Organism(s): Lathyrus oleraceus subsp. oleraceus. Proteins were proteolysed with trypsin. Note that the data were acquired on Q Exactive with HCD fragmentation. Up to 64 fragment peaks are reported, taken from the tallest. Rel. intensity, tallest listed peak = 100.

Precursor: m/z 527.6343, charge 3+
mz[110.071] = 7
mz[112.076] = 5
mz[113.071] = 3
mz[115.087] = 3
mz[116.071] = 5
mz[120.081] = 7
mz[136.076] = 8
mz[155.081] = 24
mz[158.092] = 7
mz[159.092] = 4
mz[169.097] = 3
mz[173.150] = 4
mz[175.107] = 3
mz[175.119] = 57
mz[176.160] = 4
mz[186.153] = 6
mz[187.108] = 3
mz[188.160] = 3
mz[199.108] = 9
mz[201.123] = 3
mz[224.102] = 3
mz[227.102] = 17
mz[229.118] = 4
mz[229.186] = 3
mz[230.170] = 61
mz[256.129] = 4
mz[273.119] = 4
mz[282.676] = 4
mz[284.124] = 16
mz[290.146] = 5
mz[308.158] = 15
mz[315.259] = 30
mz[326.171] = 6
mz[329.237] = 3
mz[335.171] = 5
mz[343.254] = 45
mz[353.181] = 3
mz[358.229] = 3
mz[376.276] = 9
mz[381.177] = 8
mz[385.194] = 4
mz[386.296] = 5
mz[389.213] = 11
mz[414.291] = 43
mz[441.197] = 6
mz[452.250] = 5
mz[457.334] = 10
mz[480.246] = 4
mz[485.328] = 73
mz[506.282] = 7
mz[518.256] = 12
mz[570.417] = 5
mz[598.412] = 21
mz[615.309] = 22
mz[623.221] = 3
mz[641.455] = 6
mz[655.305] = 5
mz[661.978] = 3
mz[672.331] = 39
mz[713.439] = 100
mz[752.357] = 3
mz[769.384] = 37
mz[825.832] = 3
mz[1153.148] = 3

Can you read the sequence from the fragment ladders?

At charge 3+, a precursor m/z of 527.6343 gives a neutral mass of 1579.881 Da.

The y-ion series, read from the C-terminus, with a start of 19.018 (water plus a proton):
y1 175.119: +156.101 = R
y2 290.146: +115.027 = D
y3 389.213: +99.067 = V
y4 518.256: +129.043 = E
y5 615.309: +97.053 = P
y6 672.331: +57.022 = G
y7 769.384: +97.053 = P
Intact peptide (MH+) less the final y ion: 811.50 = an unassigned stretch

b ladder (N-terminus first), start = proton (1.007):
b1 343.254: +342.247 = L/I with the terminal +229.16
b2 414.291: +71.037 = A
b3 485.328: +71.037 = A
b4 598.412: +113.084 = L/I
b5 713.439: +115.027 = D

Across the two ladders, b 713.439 to the complement of y 769.384: 99.07 = V

(tmt)-LAAIDVPGPEVDR is the matched peptide, and its calculated mass is 1579.877 Da. The mass differences alone cannot distinguish L from I.

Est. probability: 0.99
Ion assignments: 713.439 b5, 485.328 b3, 230.170 cleaved tag, 175.119 y1, 343.254 b1, 414.291 b2, 672.331 y6, 769.384 y7, 315.259 a1, 155.081 PG internal, 615.309 y5, 598.412 b4, 227.102 PE internal, 284.124 GPE internal, 308.158 y5++, 518.256 y4, 389.213 y3, 457.334 a3, 199.108 PE-CO internal, 381.177 PGPE internal, 158.092 y1-NH3, 326.171 PEV internal, 441.197 PEVD internal, 655.305 y6-NH3, 570.417 a4, 386.296 a2, 290.146 y2, 229.118 ID internal, 385.194 y7++, 273.119 y2-NH3, 480.246 PGPEV internal, 752.357 y7-NH3, 201.123 ID-CO internal